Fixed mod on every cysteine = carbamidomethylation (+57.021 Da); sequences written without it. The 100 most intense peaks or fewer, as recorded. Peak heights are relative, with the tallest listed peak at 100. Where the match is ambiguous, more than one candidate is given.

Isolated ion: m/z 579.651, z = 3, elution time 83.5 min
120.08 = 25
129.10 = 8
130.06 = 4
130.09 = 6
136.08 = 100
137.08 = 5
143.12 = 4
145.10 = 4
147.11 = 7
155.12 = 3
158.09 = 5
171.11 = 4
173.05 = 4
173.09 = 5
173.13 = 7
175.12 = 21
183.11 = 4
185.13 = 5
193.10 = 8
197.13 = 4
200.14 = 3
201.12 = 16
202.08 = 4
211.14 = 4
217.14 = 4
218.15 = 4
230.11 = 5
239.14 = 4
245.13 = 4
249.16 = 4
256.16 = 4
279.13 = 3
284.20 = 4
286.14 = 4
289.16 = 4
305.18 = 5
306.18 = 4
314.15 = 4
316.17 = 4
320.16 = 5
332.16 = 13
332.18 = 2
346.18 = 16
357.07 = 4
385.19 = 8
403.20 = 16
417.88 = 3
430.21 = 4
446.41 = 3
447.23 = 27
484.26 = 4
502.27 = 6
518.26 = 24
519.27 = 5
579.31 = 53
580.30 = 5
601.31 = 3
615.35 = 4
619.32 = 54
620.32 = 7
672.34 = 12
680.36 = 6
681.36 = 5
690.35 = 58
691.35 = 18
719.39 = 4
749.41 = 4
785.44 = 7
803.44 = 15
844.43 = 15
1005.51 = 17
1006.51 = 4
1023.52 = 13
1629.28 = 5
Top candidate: ISMLAVVGYIATATGNR 98%
Modified residues: none; Matched intensity: 69%; Bonds covered: 12 of 16; Source protein: Protein fucoxanthin chlorophyll a/c protein (PTTT1_LOCUS16897, A0A8J9S4P9); Residues: 75-91; Measured neutral mass: 1735.931 Da
Peak annotations:
* 136.08 = Y immonium
* 137.08 = Y immonium M+1
* 143.12 = AV-CO internal
* 145.10 = AT-CO internal
* 158.09 = y1-NH3
* 171.11 = AV internal
* 173.09 = AT internal
* 173.13 = a2
* 175.12 = y1
* 183.11 = b2-H2O
* 185.13 = LA internal
* 201.12 = b2
* 217.14 = ML-CO internal
* 230.11 = ATG internal
* 245.13 = ML internal
* 256.16 = VVG internal
* 284.20 = LAV internal
* 289.16 = y2
* 314.15 = b3-H2O
* 316.17 = MLA internal
* 320.16 = VGY internal
* 332.16 = b3
* 346.18 = y3
* 403.20 = SMLA internal
* 430.21 = y4-NH3
* 447.23 = y4
* 518.26 = y5
* 519.27 = y5 M+1
* 601.31 = y6-H2O
* 615.35 = b6
* 619.32 = y6
* 620.32 = y6 M+1
* 672.34 = y7-H2O
* 690.35 = y7
* 691.35 = y7 M+1
* 785.44 = y8-H2O
* 803.44 = y8
* 1005.51 = y10-H2O
* 1006.51 = y10-H2O M+1
* 1023.52 = y10

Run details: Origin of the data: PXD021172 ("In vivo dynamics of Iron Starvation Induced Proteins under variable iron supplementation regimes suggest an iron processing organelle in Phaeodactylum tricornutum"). Sample organism: Phaeodactylum tricornutum. Sample conditions: material: cells. For digestion, trypsin was used. The mass spectrometer used for acquisition was Q Exactive Plus.